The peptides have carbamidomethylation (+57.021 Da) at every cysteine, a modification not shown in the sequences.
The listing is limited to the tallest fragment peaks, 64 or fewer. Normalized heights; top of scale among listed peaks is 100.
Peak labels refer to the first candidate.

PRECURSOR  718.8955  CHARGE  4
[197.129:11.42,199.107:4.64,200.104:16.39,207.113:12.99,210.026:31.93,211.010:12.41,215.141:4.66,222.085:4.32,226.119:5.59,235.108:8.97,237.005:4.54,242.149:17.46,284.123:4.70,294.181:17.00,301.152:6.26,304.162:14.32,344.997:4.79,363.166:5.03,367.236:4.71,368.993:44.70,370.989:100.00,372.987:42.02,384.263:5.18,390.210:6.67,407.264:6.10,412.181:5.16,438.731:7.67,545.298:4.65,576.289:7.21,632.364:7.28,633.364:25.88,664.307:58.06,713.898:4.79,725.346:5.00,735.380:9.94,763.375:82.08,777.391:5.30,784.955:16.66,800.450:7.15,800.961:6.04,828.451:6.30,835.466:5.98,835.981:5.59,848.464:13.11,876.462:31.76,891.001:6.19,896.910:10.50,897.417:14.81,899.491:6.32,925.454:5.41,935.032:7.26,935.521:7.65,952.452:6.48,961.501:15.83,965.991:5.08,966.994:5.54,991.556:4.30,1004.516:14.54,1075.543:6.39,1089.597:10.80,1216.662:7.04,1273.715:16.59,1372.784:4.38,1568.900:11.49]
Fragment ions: 294.181 = y2 +FK, 407.264 = y3 +L, 633.364 = y5 +PE, 961.501 = y8 +EAQ, 1089.597 = y9 +K, 545.298 = y9++, 1273.715 = y11 +AL, 1372.784 = y12 +V, 1568.900 = y14 +PV, 784.955 = y14++, 835.466 = y15++ +T, 935.032 = y17++ +AQ, 664.307 = b6, 763.375 = b7 +V, 876.462 = b8 +L, 438.731 = b8++, 1004.516 = b9 +Q, 1075.543 = b10 +A, 891.001 = y16-NH3++, 735.380 = a7, 848.464 = a8, 301.152 = int AQT, 367.236 = int PVVA
Candidate: GRYASEVLQAQTPVVALKEAQPELFK (99%)
Molecular formula: C130H210N34O39
Mass error: +1.2 ppm
Share of listed intensity explained: 44%
Bonds covered: 14 of 25
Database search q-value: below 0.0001
From protein: Treble clef zinc finger domain-containing protein (LtaPh_1803400, A0A640KEX0)
Residues: 124-149
Taxon: Leishmania tarentolae
Order taken from the database: G1-E6, P13-V14, A16-L17, E19-Q21, P22-E23, F25-K26

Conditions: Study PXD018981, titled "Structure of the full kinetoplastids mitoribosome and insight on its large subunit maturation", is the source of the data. The study's record names Leishmania tarentolae and Trypanosoma cruzi cruzi. Proteolytic enzyme: trypsin. Which instrument and fragmentation? Q Exactive and HCD.